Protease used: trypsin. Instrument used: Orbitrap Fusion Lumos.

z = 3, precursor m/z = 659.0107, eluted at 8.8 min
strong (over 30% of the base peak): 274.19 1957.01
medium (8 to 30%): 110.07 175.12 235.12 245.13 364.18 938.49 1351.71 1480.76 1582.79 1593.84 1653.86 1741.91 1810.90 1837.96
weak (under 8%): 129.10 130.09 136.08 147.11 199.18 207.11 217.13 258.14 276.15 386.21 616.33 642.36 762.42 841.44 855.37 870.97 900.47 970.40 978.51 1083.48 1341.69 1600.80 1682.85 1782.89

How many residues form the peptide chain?
17 residues in total.

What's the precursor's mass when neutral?
1974.010 Da = 3 × (m/z − 1.00728).

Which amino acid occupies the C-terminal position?
K, that is, lysine.

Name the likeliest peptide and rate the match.
HPFIEWARPPQPSGVEK
ID confidence: 0.85
Other contenders: HPFLEWARPPQPSGVEK, probability 0.10
Leucine and isoleucine cannot be told apart here.

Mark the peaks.
110.07 imm H, 129.10 y1-H2O, 130.09 y1-NH3, 147.11 y1, 217.13 int PF-CO, 235.12 b2, 245.13 int PF, 258.14 y2-H2O, 276.15 y2, 364.18 b3-H2O, 616.33 y6, 841.44 y8, 870.97 y15 2+, 938.49 y9, 1341.69 b11-H2O, 1351.71 y12, 1480.76 y13, 1582.79 b14-H2O, 1593.84 y14, 1600.80 b14, 1682.85 b15-NH3, 1810.90 b16-H2O, 1837.96 y16